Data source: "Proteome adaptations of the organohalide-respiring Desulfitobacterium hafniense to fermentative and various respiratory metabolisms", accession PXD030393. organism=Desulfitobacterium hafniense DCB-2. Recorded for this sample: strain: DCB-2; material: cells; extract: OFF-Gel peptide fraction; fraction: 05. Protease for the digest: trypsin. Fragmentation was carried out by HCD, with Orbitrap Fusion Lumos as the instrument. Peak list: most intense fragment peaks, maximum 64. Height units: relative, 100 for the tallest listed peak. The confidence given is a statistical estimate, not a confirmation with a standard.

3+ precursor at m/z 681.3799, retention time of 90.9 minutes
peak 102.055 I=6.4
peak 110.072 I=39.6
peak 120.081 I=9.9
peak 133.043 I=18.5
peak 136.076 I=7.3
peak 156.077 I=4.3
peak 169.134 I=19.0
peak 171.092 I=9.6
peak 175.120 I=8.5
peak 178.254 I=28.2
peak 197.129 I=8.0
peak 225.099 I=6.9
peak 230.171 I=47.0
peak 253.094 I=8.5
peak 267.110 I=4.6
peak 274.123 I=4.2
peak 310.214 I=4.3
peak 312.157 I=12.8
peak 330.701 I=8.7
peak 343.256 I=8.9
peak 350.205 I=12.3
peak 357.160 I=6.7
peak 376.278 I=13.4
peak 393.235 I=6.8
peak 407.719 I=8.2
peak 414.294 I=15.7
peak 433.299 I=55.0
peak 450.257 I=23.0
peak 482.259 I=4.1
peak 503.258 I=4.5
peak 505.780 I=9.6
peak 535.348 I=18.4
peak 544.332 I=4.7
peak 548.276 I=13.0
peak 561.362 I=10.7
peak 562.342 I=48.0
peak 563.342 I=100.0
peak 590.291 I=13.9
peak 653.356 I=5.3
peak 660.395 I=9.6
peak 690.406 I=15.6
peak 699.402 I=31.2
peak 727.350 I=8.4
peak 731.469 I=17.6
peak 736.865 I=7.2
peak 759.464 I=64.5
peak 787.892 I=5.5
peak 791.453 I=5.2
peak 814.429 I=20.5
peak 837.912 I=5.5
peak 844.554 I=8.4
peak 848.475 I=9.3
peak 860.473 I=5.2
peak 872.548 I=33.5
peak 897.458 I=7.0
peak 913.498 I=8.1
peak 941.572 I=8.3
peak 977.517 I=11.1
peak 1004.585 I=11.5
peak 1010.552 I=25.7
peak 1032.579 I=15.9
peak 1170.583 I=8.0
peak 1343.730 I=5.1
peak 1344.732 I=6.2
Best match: [+229.1629]-YGLPVLC[+57.0215]PVDHQ[+0.9840]GK[+229.1629]
Confidence in the match: 98%
Modified residues: a TMT 6/10/11-plex tag on the N-terminus, carbamidomethylation on C7, deamidation on Q12 and a TMT 6/10/11-plex tag on K14
Formula: C87[13C]8H150N20[15N]2O25S
Backbone bonds with an ion: 13 of 13
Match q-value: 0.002
Protein's organism: Desulfitobacterium hafniense
Observed mass: 2041.118 Da
Interpreted peaks:
peak 102.055 I=6.4 ?
peak 110.072 I=39.6 imm. H
peak 120.081 I=9.9 ?
peak 133.043 I=18.5 imm. C(cam)
peak 136.076 I=7.3 imm. Y
peak 156.077 I=4.3 ?
peak 169.134 I=19.0 internal-PV-CO
peak 171.092 I=9.6 ?
peak 175.120 I=8.5 ?
peak 178.254 I=28.2 ?
peak 197.129 I=8.0 internal-PV
peak 225.099 I=6.9 internal-DH-CO
peak 230.171 I=47.0 intact tag
peak 253.094 I=8.5 internal-DH
peak 267.110 I=4.6 internal-HQ[+0.9840]
peak 274.123 I=4.2 internal-LC[+57.0215]
peak 310.214 I=4.3 internal-LPV
peak 312.157 I=12.8 internal-PVD
peak 330.701 I=8.7 ?
peak 343.256 I=8.9 ?
peak 350.205 I=12.3 y4^2
peak 357.160 I=6.7 internal-C[+57.0215]PV
peak 376.278 I=13.4 y1
peak 393.235 I=6.8 b1
peak 407.719 I=8.2 y5^2
peak 414.294 I=15.7 ?
peak 433.299 I=55.0 y2
peak 450.257 I=23.0 b2
peak 482.259 I=4.1 ?
peak 503.258 I=4.5 ?
peak 505.780 I=9.6 y7^2
peak 535.348 I=18.4 a3
peak 544.332 I=4.7 y3-H2O
peak 548.276 I=13.0 ?
peak 561.362 I=10.7 ?
peak 562.342 I=48.0 y3
peak 563.342 I=100.0 b3
peak 590.291 I=13.9 ?
peak 653.356 I=5.3 ?
peak 660.395 I=9.6 b4
peak 690.406 I=15.6 ?
peak 699.402 I=31.2 y4
peak 727.350 I=8.4 ?
peak 731.469 I=17.6 a5
peak 736.865 I=7.2 ?
peak 759.464 I=64.5 b5
peak 787.892 I=5.5 ?
peak 791.453 I=5.2 ?
peak 814.429 I=20.5 y5
peak 837.912 I=5.5 ?
peak 844.554 I=8.4 a6
peak 848.475 I=9.3 ?
peak 860.473 I=5.2 ?
peak 872.548 I=33.5 b6
peak 897.458 I=7.0 ?
peak 913.498 I=8.1 y6
peak 941.572 I=8.3 ?
peak 977.517 I=11.1 ?
peak 1004.585 I=11.5 a7
peak 1010.552 I=25.7 y7
peak 1032.579 I=15.9 b7
peak 1170.583 I=8.0 y8
peak 1343.730 I=5.1 b10
peak 1344.732 I=6.2 b10 M+1